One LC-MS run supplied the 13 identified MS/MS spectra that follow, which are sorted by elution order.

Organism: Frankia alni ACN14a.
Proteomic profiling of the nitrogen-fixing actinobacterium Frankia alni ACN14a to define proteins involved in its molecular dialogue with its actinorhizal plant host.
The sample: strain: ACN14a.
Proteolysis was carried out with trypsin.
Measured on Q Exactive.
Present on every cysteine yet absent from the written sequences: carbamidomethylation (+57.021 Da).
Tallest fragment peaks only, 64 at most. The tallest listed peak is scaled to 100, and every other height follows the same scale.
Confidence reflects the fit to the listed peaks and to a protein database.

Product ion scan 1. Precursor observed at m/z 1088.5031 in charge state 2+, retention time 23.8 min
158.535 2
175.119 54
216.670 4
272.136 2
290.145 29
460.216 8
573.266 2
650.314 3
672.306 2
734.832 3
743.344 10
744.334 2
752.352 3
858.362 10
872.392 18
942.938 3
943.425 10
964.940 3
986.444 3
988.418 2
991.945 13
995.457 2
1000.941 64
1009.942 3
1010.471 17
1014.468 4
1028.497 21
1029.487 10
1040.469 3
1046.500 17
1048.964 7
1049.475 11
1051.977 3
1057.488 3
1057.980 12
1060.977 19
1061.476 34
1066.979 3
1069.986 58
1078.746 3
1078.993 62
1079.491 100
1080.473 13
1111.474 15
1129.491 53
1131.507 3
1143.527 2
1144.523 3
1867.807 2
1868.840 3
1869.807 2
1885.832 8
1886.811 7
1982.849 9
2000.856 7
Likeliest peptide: APAGYPDADRDPYGRAPDDR with an M+1 precursor - high
Elemental formula: C92H135N29O33
Peaks accounted for: 175.119 -> y1, 272.136 -> y2-H2O, 290.145 -> y2, 460.216 -> b5, 573.266 -> y5, 650.314 -> y11-H2O 2+, 672.306 -> b7, 743.344 -> b8, 752.352 -> y13 2+, 858.362 -> b9, 943.425 -> b18 2+, 991.945 -> b19-H2O 2+, 1000.941 -> b19 2+, 1014.468 -> b10, 1028.497 -> y9-H2O, 1029.487 -> y9-NH3, 1046.500 -> y9, 1078.993 -> precursor-H2O 2+, 1079.491 -> precursor-NH3 2+, 1111.474 -> b11-H2O, 1129.491 -> b11, 1143.527 -> y10-H2O, 1144.523 -> y10-H2O iso1, 1868.840 -> b18-NH3, 1885.832 -> b18, 1982.849 -> b19-H2O, 2000.856 -> b19

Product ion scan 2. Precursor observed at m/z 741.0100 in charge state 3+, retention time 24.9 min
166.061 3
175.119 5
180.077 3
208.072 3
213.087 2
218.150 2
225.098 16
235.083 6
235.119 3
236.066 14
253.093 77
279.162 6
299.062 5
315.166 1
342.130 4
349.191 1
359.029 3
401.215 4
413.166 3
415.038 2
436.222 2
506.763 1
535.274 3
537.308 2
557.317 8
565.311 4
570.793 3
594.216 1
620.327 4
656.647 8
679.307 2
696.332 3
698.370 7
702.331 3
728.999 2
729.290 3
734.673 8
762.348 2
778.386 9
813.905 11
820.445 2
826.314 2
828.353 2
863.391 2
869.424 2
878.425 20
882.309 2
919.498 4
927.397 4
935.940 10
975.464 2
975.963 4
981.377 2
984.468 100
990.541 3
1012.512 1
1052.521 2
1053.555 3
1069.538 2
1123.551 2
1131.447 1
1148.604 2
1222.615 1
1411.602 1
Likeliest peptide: DHPDEACGVVAGPVGSDRPER with an M+1 precursor - very high
Elemental formula: C90H142N30O34S
Peaks accounted for: 175.119 -> y1, 213.087 -> internal PD, 225.098 -> a2, 235.083 -> b2-H2O, 235.119 -> internal HP, 253.093 -> b2, 279.162 -> y4 2+, 342.130 -> internal PDE, 401.215 -> y3, 413.166 -> internal PDEA, 506.763 -> y9 2+, 535.274 -> y10 2+, 557.317 -> y4, 570.793 -> y11 2+, 594.216 -> b5, 620.327 -> y12 2+, 656.647 -> y19 3+, 698.370 -> y14 2+, 702.331 -> y20 3+, 734.673 -> precursor-H2O 3+, 778.386 -> y15 2+, 813.905 -> y16 2+, 869.424 -> y17-H2O 2+, 878.425 -> y17 2+, 882.309 -> b8, 935.940 -> y18 2+, 975.464 -> y19-H2O 2+, 975.963 -> y19-H2O 2+ iso1, 981.377 -> b9, 984.468 -> y19 2+, 1012.512 -> y9, 1052.521 -> y10-NH3, 1069.538 -> y10, 1123.551 -> y11-NH3, 1222.615 -> y12-NH3

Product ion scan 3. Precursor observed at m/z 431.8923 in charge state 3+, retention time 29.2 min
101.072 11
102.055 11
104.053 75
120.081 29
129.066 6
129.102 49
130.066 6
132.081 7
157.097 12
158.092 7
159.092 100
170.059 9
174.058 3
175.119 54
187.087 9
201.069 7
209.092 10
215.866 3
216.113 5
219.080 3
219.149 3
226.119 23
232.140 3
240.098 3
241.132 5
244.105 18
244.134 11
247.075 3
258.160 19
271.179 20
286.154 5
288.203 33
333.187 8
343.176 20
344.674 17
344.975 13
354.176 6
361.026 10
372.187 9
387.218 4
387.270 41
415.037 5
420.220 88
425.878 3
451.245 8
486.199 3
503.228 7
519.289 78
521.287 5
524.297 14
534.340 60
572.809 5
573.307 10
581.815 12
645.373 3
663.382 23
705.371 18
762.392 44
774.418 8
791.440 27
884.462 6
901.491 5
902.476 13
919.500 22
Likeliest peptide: MDKQQEFVLR - very high
Elemental formula: C56H92N16O17S
Precursor error: +0.3 ppm
Peptide ends: one end was not made by the enzyme
Peaks accounted for: 101.072 -> Q immonium, 102.055 -> E immonium, 104.053 -> M immonium, 120.081 -> F immonium, 158.092 -> y1-NH3, 175.119 -> y1, 219.080 -> a2, 247.075 -> b2, 271.179 -> y2-NH3, 288.203 -> y2, 372.187 -> internal DKQ, 387.218 -> y6-H2O 2+, 387.270 -> y3, 451.245 -> y7-H2O 2+, 486.199 -> b4-NH3, 503.228 -> b4, 524.297 -> y8 2+, 534.340 -> y4, 572.809 -> y9-H2O 2+, 573.307 -> y9-NH3 2+, 581.815 -> y9 2+, 645.373 -> y5-H2O, 663.382 -> y5, 774.418 -> y6-NH3, 791.440 -> y6, 901.491 -> y7-H2O, 902.476 -> y7-NH3, 919.500 -> y7

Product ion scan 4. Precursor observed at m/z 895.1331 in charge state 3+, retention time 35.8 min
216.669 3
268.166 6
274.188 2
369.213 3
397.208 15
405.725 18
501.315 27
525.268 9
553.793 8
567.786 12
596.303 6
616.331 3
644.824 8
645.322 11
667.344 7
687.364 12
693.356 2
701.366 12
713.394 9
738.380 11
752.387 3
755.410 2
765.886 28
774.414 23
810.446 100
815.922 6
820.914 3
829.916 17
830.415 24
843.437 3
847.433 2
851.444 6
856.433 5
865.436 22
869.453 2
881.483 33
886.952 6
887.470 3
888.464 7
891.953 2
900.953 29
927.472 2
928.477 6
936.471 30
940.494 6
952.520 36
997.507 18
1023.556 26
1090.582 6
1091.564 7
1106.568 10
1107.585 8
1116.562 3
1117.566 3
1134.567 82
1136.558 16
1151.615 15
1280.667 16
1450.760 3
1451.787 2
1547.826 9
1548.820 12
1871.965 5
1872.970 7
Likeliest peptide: EIDRLQNAGHPGLEQAAAPPDAAAIR with an M+2 precursor - very high
Elemental formula: C114H185N37O38
Peaks accounted for: 268.166 -> internal PGL, 397.208 -> internal PGLE, 405.725 -> y8 2+, 501.315 -> y5, 525.268 -> internal PGLEQ, 567.786 -> b10 2+, 596.303 -> internal PGLEQA, 644.824 -> b12 2+, 645.322 -> b12 2+ iso1, 701.366 -> b13 2+, 713.394 -> y7, 738.380 -> b6-NH3, 755.410 -> b6, 765.886 -> b14 2+, 774.414 -> y16 2+, 810.446 -> y8, 820.914 -> b15-H2O 2+, 829.916 -> b15 2+, 830.415 -> b15 2+ iso1, 851.444 -> b7-H2O, 856.433 -> b16-H2O 2+, 865.436 -> b16 2+, 869.453 -> b7, 881.483 -> y9, 888.464 -> precursor-H2O 3+, 891.953 -> b17-H2O 2+, 900.953 -> b17 2+, 927.472 -> b18-H2O 2+, 936.471 -> b18 2+, 940.494 -> b8, 952.520 -> y10, 997.507 -> b9, 1023.556 -> y11, 1106.568 -> a10, 1116.562 -> b10-H2O, 1117.566 -> b10-H2O iso1, 1134.567 -> b10, 1151.615 -> y12, 1280.667 -> y13, 1450.760 -> y15, 1547.826 -> y16, 1548.820 -> y16 iso1

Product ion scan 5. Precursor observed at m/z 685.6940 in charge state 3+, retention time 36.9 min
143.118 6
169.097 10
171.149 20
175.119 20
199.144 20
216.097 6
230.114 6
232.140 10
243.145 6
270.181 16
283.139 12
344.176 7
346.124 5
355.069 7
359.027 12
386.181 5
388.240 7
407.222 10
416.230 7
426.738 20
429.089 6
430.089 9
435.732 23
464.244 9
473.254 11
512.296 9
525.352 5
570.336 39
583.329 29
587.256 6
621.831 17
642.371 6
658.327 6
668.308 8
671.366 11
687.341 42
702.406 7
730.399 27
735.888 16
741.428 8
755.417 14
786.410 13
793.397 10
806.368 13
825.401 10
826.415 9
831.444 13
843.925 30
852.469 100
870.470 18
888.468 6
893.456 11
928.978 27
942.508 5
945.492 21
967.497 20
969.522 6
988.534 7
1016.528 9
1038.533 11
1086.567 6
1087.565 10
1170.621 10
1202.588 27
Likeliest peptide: RANVAAFTGGAADPANPANLR with an M+1 precursor - very high
Elemental formula: C87H140N30O28
Peaks accounted for: 169.097 -> internal PA, 175.119 -> y1, 216.097 -> internal TGG, 283.139 -> internal PAN, 407.222 -> b8-H2O 2+, 416.230 -> b8 2+, 426.738 -> y8 2+, 435.732 -> b9-H2O 2+, 464.244 -> b10-H2O 2+, 473.254 -> b10 2+, 512.296 -> b5, 570.336 -> y5, 583.329 -> b6, 702.406 -> a7, 730.399 -> b7, 755.417 -> y7, 831.444 -> b8, 852.469 -> y8, 888.468 -> b9, 945.492 -> b10, 967.497 -> y9, 988.534 -> a11, 1016.528 -> b11, 1038.533 -> y10, 1087.565 -> b12, 1202.588 -> b13

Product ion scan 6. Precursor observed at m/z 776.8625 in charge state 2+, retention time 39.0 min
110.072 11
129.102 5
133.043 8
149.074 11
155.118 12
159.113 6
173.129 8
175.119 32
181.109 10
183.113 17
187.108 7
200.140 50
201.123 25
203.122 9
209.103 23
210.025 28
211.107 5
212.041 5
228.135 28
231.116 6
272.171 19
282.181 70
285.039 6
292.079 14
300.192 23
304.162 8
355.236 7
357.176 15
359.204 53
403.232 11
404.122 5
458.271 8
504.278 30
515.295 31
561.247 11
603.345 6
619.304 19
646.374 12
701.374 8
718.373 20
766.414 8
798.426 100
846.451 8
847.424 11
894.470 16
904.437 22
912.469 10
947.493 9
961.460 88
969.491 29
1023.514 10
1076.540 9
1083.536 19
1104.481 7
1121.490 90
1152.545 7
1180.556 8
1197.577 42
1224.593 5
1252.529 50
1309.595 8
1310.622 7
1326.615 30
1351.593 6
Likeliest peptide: LSVMCGGEVDTVER with an M+1 precursor - very high
Elemental formula: C62H106N18O24S2
Peaks accounted for: 133.043 -> C(cam) immonium, 159.113 -> internal SV-CO, 173.129 -> a2, 175.119 -> y1, 183.113 -> b2-H2O, 187.108 -> internal SV, 201.123 -> b2, 203.122 -> internal VM-CO, 231.116 -> internal VM, 282.181 -> b3-H2O, 292.079 -> internal MC, 300.192 -> b3, 304.162 -> y2, 403.232 -> y3, 404.122 -> internal CGGE, 504.278 -> y4, 561.247 -> y10 2+, 619.304 -> y5, 718.373 -> y6, 847.424 -> y7, 904.437 -> y8, 961.460 -> y9, 1121.490 -> y10, 1252.529 -> y11, 1351.593 -> y12

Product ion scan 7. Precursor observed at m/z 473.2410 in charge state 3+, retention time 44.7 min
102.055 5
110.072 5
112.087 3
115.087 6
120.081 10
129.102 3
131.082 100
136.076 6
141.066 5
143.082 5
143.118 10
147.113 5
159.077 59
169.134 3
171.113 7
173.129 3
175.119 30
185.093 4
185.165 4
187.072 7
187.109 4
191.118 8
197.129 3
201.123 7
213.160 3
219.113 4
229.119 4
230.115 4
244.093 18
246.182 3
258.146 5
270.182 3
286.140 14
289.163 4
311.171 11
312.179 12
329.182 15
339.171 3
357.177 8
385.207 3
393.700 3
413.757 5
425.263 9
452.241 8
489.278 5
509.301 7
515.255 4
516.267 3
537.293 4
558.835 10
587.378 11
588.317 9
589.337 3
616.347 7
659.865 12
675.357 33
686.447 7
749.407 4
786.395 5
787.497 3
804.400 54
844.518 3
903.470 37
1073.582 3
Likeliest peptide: SAAN[Deamidated]GLVESYLHR - very high
Elemental formula: C61H96N18O21
Precursor error: +1.0 ppm
Peaks accounted for: 102.055 -> E immonium, 110.072 -> H immonium, 112.087 -> R-NH3 immonium, 115.087 -> internal AA-CO, 131.082 -> a2, 136.076 -> Y immonium, 141.066 -> b2-H2O, 143.082 -> internal AA, 143.118 -> internal GL-CO, 159.077 -> b2, 171.113 -> internal GL, 175.119 -> y1, 185.165 -> internal LV-CO, 187.072 -> internal AN[Deamidated], 201.123 -> internal VE-CO, 213.160 -> internal LV, 229.119 -> internal VE, 230.115 -> b3, 244.093 -> internal AN[Deamidated]G, 270.182 -> internal GLV, 286.140 -> internal N[Deamidated]GL, 312.179 -> y2, 329.182 -> y5-H2O 2+, 357.177 -> internal AN[Deamidated]GL, 385.207 -> internal N[Deamidated]GLV, 393.700 -> y6-H2O 2+, 425.263 -> y3, 452.241 -> y7 2+, 515.255 -> b6, 537.293 -> y9 2+, 675.357 -> y5, 786.395 -> y6-H2O, 804.400 -> y6, 903.470 -> y7, 1073.582 -> y9

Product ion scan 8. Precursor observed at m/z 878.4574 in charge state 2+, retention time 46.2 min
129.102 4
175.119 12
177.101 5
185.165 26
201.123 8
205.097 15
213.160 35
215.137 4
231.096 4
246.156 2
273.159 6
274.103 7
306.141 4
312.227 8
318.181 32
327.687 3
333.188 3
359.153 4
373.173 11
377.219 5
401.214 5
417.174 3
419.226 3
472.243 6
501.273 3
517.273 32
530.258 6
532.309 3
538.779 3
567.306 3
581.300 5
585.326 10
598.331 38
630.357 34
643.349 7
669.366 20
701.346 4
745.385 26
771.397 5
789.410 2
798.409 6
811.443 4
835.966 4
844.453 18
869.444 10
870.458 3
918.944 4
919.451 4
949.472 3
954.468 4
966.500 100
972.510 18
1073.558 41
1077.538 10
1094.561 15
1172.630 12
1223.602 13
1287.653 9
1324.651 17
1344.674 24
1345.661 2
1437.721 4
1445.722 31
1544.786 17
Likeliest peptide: GFLLTEQPAEAPPASAR with an M+1 precursor - very high
Elemental formula: C78H123N21O25
Peaks accounted for: 175.119 -> y1, 177.101 -> a2, 205.097 -> b2, 215.137 -> internal LT, 231.096 -> internal TE, 246.156 -> y2, 318.181 -> b3, 333.188 -> y3, 359.153 -> internal TEQ, 472.243 -> internal LTEQ, 501.273 -> y5, 532.309 -> b5, 538.779 -> y11-H2O 2+, 581.300 -> y6-NH3, 598.331 -> y6, 643.349 -> b6-H2O, 669.366 -> y7, 771.397 -> b7-H2O, 789.410 -> b7, 798.409 -> y8, 869.444 -> y9, 949.472 -> y10-NH3, 966.500 -> y10, 1077.538 -> y11-NH3, 1094.561 -> y11, 1223.602 -> y12, 1324.651 -> y13, 1437.721 -> y14

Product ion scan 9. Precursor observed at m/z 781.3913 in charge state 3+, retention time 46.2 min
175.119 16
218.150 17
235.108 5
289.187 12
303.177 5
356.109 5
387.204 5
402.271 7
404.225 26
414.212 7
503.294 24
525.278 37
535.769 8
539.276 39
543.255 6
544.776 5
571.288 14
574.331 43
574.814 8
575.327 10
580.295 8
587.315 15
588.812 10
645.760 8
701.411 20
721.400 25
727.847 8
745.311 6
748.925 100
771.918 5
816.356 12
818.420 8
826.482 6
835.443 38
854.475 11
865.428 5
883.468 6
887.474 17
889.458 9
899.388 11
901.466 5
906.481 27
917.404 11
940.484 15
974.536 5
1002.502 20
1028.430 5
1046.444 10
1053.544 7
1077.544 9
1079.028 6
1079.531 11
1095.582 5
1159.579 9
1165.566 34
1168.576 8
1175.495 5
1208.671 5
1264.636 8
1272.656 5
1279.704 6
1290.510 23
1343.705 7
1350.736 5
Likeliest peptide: AIDDLRAQGHVYDADGAVWLR with an M+1 precursor - high
Elemental formula: C103H157N31O32
Peaks accounted for: 175.119 -> y1, 414.212 -> internal GAVW, 539.276 -> b10 2+, 580.295 -> b11-NH3 2+, 588.812 -> b11 2+, 701.411 -> y6, 883.468 -> b8, 887.474 -> y8, 940.484 -> b9, 1002.502 -> y9, 1077.544 -> b10, 1079.028 -> y19 2+, 1079.531 -> y19 2+ iso1, 1159.579 -> b11-NH3, 1165.566 -> y10, 1264.636 -> y11

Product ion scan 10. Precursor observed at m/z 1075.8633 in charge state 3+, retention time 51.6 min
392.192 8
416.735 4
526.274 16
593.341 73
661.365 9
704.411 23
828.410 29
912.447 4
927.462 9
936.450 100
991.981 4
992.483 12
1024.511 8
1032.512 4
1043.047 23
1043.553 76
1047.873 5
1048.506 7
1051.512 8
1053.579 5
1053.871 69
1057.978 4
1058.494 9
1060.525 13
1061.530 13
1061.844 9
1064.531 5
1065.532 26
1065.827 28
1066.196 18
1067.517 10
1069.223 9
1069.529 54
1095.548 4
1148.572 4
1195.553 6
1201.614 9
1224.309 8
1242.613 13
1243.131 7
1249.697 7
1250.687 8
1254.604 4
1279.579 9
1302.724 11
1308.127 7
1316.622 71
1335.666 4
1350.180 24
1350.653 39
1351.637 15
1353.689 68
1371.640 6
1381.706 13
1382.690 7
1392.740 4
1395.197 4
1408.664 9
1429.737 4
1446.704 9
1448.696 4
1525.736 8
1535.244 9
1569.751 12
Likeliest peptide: SPQGRPVIFQAGDSEAGREFAASSADAIFSR with an M+1 precursor - high
Elemental formula: C139H214N42O47
Peaks accounted for: 392.192 -> y3-NH3, 526.274 -> b5, 593.341 -> y5, 828.410 -> y16 2+, 927.462 -> b18 2+, 936.450 -> y18 2+, 991.981 -> b19 2+, 992.483 -> b19 2+ iso1, 1024.511 -> y10, 1057.978 -> y21 2+, 1065.532 -> b20 2+, 1069.529 -> precursor-H2O 3+, 1095.548 -> y11, 1195.553 -> y23 2+, 1242.613 -> y12, 1308.127 -> b26-NH3 2+, 1316.622 -> b26 2+, 1335.666 -> b13-H2O, 1350.180 -> y26 2+, 1353.689 -> b13, 1371.640 -> y13, 1408.664 -> b28 2+, 1525.736 -> b30 2+, 1569.751 -> b15

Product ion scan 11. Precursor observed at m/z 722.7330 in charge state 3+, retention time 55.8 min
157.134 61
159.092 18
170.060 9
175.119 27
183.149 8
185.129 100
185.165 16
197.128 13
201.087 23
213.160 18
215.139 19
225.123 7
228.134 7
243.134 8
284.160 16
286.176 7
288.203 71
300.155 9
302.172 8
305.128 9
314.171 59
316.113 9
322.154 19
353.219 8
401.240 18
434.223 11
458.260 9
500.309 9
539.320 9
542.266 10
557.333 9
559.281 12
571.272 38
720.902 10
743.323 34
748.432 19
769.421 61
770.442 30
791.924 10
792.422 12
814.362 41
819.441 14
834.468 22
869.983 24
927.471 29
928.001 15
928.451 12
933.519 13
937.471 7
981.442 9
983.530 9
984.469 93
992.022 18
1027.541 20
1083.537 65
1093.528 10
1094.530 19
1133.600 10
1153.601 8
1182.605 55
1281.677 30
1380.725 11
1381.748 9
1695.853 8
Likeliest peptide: LAELGVSTLVVVGLAGDHCVR with an M+1 precursor - very high
Elemental formula: C94H161N27O29S
Peaks accounted for: 157.134 -> a2, 175.119 -> y1, 185.129 -> b2, 185.165 -> internal LV-CO, 197.128 -> internal TL-H2O, 201.087 -> internal AE, 213.160 -> internal LV, 215.139 -> internal TL, 225.123 -> internal EL-H2O, 243.134 -> internal EL, 284.160 -> internal STL-H2O, 286.176 -> a3, 300.155 -> internal ELG, 302.172 -> internal STL, 314.171 -> b3, 401.240 -> internal VSTL, 434.223 -> y3, 571.272 -> y4, 743.323 -> y6, 791.924 -> y15 2+, 792.422 -> y15 2+ iso1, 814.362 -> y7, 984.469 -> y9, 1083.537 -> y10, 1182.605 -> y11, 1281.677 -> y12

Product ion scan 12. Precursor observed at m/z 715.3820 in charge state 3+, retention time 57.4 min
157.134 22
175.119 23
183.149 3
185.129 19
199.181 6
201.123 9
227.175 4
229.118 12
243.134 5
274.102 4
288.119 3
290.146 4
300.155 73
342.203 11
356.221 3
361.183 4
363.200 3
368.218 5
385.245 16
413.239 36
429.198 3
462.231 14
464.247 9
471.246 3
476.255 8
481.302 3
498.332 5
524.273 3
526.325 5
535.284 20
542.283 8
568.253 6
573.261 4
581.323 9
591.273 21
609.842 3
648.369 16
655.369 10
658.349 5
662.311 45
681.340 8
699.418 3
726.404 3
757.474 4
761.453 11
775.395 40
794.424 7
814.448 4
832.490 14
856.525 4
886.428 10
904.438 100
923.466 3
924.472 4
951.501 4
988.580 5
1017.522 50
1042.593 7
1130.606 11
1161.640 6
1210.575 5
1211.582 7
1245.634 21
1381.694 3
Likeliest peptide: MDHLALIETEGVALLATTSR with an M+3 precursor - very high
Elemental formula: C92H157N25O31S
Peaks accounted for: 175.119 -> y1, 363.200 -> y3, 464.247 -> y4, 535.284 -> y5, 568.253 -> b5, 609.842 -> y12 2+, 648.369 -> y6, 681.340 -> b6, 761.453 -> y7, 794.424 -> b7, 814.448 -> y16-NH3 2+, 832.490 -> y8, 923.466 -> b8, 924.472 -> b8 iso1, 988.580 -> y10, 1210.575 -> b11, 1211.582 -> b11 iso1

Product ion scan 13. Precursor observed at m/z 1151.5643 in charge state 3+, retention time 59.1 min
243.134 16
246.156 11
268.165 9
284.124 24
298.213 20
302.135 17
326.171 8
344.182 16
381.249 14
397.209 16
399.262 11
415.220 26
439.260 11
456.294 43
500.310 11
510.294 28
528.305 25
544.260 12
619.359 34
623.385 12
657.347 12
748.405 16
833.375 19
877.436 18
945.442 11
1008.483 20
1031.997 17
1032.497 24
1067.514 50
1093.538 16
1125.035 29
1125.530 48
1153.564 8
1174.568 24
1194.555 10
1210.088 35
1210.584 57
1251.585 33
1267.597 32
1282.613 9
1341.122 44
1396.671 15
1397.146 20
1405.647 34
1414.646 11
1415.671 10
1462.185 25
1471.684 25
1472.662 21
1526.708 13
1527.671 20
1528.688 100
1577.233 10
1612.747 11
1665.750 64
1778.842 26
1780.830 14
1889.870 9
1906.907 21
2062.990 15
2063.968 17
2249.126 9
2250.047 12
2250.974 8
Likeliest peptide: LLATELEFDAVDAGVQLHGGYGWMEEYPIAR with an M+2 precursor - very high
Elemental formula: C157H232N38O48S
Peaks accounted for: 243.134 -> internal EL, 246.156 -> y2, 284.124 -> internal ATE-H2O, 298.213 -> b3, 302.135 -> internal ATE, 326.171 -> internal TEL-H2O, 344.182 -> internal TEL, 381.249 -> b4-H2O, 399.262 -> b4, 415.220 -> internal LATE, 439.260 -> y4-NH3, 456.294 -> y4, 500.310 -> a5, 510.294 -> b5-H2O, 528.305 -> b5, 619.359 -> y5, 623.385 -> b6-H2O, 748.405 -> y6, 833.375 -> y14 2+, 877.436 -> y7, 945.442 -> y16-NH3 2+, 1008.483 -> y8, 1031.997 -> y18 2+, 1032.497 -> y18 2+ iso1, 1067.514 -> y19 2+, 1125.035 -> y20 2+, 1125.530 -> y20 2+ iso1, 1174.568 -> y21 2+, 1194.555 -> y9, 1210.088 -> y22 2+, 1210.584 -> y22 2+ iso1, 1251.585 -> y10, 1267.597 -> y23 2+, 1341.122 -> y24 2+, 1397.146 -> y25-NH3 2+, 1405.647 -> y25 2+, 1414.646 -> y11, 1462.185 -> y26 2+, 1471.684 -> y12, 1526.708 -> y27 2+, 1528.688 -> y13, 1577.233 -> y28 2+, 1612.747 -> y29 2+, 1665.750 -> y14, 1778.842 -> y15, 1889.870 -> y16-NH3, 1906.907 -> y16, 2062.990 -> y18